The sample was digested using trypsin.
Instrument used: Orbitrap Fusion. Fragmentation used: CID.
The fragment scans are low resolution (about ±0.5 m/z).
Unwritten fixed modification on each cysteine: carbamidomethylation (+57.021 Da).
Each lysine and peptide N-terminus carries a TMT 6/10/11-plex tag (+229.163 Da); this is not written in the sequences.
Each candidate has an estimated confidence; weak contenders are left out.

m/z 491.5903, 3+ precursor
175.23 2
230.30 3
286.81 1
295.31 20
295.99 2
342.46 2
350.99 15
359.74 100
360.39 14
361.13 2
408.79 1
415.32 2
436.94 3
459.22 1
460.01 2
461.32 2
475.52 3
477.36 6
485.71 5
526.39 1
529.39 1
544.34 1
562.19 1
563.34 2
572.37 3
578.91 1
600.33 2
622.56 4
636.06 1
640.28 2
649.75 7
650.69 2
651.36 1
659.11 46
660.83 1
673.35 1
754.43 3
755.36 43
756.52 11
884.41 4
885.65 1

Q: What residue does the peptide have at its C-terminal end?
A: Arginine, symbol R.

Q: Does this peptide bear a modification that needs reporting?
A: No reportable modification.

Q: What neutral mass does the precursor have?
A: The calculation (m/z − 1.00728) × 3 returns 1471.749 Da.

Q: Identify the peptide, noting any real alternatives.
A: SCYDEGKR
Confidence: 99%

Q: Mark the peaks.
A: 175.23 [y1], 295.31 [y3^2], 350.99 [y4-H2O^2], 359.74 [y4^2], 477.36 [b2], 485.71 [prec-H2O^3], 572.37 [y3-NH3], 640.28 [b3], 649.75 [b7^2], 755.36 [b4], 756.52 [b4+i], 884.41 [b5]

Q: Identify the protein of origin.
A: UDP-glucuronic acid decarboxylase 1 (PAPYR_10609, A0ABQ8U5L2), residues 154 to 161.

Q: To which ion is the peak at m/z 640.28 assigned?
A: m/z 640.28 is identified as b3, representing the first 3 residues (SCY), charge 1+.